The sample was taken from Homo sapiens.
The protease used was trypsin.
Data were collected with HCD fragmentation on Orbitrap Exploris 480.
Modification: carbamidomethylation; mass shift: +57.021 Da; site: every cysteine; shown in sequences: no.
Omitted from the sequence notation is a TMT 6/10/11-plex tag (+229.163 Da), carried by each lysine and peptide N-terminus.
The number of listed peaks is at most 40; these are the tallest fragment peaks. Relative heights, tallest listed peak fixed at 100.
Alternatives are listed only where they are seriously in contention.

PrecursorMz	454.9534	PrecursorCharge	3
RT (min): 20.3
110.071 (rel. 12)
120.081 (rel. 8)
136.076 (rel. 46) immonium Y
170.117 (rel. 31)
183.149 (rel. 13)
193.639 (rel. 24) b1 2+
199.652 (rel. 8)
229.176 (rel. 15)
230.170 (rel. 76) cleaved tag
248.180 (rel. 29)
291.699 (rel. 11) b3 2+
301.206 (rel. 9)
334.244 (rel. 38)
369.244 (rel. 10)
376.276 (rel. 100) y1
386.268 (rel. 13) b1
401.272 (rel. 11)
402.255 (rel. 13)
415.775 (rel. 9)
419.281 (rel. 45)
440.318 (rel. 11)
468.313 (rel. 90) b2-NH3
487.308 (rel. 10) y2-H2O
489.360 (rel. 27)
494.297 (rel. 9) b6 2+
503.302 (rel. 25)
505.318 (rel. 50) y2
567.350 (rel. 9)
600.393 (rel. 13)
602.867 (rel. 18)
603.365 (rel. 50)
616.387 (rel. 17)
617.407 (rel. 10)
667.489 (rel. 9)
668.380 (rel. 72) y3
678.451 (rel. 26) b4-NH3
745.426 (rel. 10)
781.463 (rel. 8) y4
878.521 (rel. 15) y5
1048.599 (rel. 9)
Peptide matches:
1. RVPIYEK | 0.99
Modifications: only the fixed ones | Formula: C58[13C]8H109N13[15N]2O15 | Calculated mass: 1361.8437 Da | Precursor error: -3.9 ppm | Explained intensity: 55% | Cleavages seen: 6 of 6 | From protein: Cocaine- and amphetamine-regulated transcript protein (CARTPT, Q16568) | Taxon: Homo sapiens | Precursor neutral mass: 1361.838 Da